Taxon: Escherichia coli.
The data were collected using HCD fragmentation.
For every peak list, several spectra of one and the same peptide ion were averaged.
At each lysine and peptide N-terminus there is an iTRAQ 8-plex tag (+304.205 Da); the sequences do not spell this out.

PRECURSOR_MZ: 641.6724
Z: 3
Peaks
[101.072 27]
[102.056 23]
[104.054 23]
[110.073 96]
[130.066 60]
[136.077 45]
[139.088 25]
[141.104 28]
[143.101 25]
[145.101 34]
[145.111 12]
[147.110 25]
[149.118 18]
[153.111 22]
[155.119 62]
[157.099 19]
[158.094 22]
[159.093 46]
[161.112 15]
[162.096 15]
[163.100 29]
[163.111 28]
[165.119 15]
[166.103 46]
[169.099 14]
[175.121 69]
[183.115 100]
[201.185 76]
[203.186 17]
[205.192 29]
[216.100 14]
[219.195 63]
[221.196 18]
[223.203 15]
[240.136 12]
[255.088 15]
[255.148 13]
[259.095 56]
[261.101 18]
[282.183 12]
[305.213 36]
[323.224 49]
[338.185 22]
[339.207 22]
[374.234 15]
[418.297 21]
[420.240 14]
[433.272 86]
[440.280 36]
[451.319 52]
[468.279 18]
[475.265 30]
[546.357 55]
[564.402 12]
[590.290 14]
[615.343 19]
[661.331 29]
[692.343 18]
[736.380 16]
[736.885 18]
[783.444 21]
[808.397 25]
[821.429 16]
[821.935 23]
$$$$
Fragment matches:
- Imm-Q, 101.072
- y1-17, 158.094
- Imm-W, 159.093
- y1, 175.121
- whole tag, 305.213
- b1, 433.272
- y4, 475.265
- b2, 546.357
- y5, 590.290
- y6, 661.331
- y7, 808.397
Best candidate: QLPWTNAFADAQTR, 99%
PTMs: only the fixed ones | Intensity explained: 22% | Bond coverage: 7 of 13 | Protein match: Putative membrane protein IgaA homolog (yrfF, P45800) | Taxon: Escherichia coli | Residues the ladder does not order: P3-A7, A11-T13